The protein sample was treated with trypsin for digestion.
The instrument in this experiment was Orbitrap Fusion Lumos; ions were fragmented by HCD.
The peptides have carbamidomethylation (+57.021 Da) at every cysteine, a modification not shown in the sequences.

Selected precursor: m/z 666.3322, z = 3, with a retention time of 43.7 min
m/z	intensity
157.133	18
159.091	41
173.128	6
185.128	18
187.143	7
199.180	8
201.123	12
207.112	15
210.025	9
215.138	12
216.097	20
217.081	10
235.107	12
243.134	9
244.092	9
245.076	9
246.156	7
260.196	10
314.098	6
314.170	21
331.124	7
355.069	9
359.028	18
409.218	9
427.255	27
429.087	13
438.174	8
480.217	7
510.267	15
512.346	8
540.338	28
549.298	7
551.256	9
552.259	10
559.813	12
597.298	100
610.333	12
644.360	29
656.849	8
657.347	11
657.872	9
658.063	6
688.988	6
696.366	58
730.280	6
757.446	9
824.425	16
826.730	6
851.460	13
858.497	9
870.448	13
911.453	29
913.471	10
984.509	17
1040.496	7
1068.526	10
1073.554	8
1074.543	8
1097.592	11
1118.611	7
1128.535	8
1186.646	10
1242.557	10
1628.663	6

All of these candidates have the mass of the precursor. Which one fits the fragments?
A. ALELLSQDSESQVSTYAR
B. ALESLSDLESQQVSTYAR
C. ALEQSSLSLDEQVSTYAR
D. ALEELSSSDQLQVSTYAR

ALELLSQDSESQVSTYAR, choice A. The b and y ions that match come to 14 for A, 8 for B, 8 for C and 8 for D.

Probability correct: 0.99
Interpreted peaks:
- 157.133: a2
- 173.128: int LS-CO
- 185.128: b2
- 201.123: int LS
- 207.112: int YA-CO
- 215.138: int LE-CO
- 216.097: int SQ
- 217.081: int SE
- 235.107: int YA
- 243.134: int LE
- 244.092: int QD
- 246.156: y2
- 314.170: b3
- 331.124: int SQD
- 409.218: y3
- 427.255: b4
- 510.267: y4
- 512.346: a5
- 540.338: b5
- 597.298: y5
- 696.366: y6
- 824.425: y7
- 870.448: b8
- 911.453: y8
- 1040.496: y9
- 1068.526: b10-H2O
- 1242.557: y11